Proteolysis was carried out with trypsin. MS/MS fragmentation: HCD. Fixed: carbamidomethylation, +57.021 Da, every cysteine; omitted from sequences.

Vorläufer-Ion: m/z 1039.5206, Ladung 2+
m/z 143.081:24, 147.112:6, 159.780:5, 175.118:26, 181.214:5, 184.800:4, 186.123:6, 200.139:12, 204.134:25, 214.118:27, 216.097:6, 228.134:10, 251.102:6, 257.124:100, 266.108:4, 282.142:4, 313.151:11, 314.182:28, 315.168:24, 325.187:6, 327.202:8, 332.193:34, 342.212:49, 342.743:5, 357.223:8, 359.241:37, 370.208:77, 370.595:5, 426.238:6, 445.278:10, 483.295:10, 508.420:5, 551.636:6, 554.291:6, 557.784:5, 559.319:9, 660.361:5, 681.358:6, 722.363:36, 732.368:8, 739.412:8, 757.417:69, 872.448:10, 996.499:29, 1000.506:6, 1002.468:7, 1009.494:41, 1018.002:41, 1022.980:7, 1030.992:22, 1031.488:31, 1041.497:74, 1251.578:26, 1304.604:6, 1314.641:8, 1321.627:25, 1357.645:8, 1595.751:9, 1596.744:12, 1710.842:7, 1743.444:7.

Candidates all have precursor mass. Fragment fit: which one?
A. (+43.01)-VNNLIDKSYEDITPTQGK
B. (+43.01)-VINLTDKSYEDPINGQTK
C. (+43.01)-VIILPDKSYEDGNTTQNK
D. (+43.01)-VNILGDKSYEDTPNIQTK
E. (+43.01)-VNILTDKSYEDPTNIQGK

Chosen: E ((+43.01)-VNILTDKSYEDPTNIQGK).

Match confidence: very strong
Marked peaks:
- b1, 143.081
- y1, 147.112
- y2-H2O, 186.123
- int NI-CO, 200.139
- y2, 204.134
- int TN, 216.097
- int NI, 228.134
- int SY, 251.102
- b2, 257.124
- int PTN, 313.151
- y3-H2O, 314.182
- y3-NH3, 315.168
- y3, 332.193
- a3, 342.212
- b3, 370.208
- int PTNI, 426.238
- y4, 445.278
- b4, 483.295
- int PTNIQ, 554.291
- y5, 559.319
- y6, 660.361
- b6-H2O, 681.358
- y7-H2O, 739.412
- y7, 757.417
- y8, 872.448
- y11, 1251.578
- b11-NH3, 1304.604
- b11, 1321.627
- y14, 1595.751
- y14 isotope, 1596.744